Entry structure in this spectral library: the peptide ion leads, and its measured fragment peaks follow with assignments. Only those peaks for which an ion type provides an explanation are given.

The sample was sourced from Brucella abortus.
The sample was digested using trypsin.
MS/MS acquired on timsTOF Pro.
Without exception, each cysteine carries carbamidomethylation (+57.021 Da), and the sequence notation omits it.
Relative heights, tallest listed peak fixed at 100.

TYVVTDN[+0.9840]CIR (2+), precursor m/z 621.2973
237.123 [81] [a2]
265.118 [54] [b2]
364.186 [47] [b3]
448.235 [44] [y3]
463.246 [10] [b4]
480.238 [4] [y8-H2O^2]
562.256 [53] [y9-NH3^2]
678.285 [53] [y5]
761.327 [7] [y6-H2O]
779.336 [59] [y6]
878.407 [76] [y7]
977.479 [100] [y8]
Reliability: confident, 98%

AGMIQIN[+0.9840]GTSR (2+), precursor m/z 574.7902
262.152 [10] [y2]
345.188 [8] [y3-H2O]
379.697 [6] [y7-H2O^2]
420.219 [13] [y4]
484.222 [11] [b5-NH3]
501.253 [24] [b5]
517.241 [5] [y5-H2O]
535.249 [100] [y5]
566.279 [9] [parent-NH3^2]
630.318 [7] [y6-H2O]
648.336 [96] [y6]
776.391 [73] [y7]
786.377 [4] [b8]
Reliability: confident, 99%

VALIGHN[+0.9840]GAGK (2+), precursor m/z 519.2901
284.197 [12] [b3]
292.645 [5] [y6^2]
332.193 [16] [y4]
367.136 [3] [internal-GHN[+0.9840]G]
381.152 [3] [internal-HN[+0.9840]GA]
447.219 [22] [y5]
584.276 [20] [y6]
641.300 [100] [y7]
754.384 [85] [y8]
834.442 [7] [b9]
867.468 [42] [y9]
938.502 [5] [y10]
1037.580 [40] [parent]
Reliability: confident, 99%

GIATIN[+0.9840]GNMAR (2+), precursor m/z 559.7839
242.152 [5] [b3]
246.158 [3] [y2]
330.165 [5] [internal-TIN[+0.9840]]
360.175 [4] [y3-NH3]
438.269 [3] [b5-H2O]
456.281 [3] [b5]
522.766 [4] [y10-NH3^2]
548.260 [36] [y5]
663.289 [100] [y6]
776.376 [61] [y7]
877.413 [48] [y8]
930.440 [20] [y9-H2O]
948.461 [19] [y9]
Reliability: confident, 99%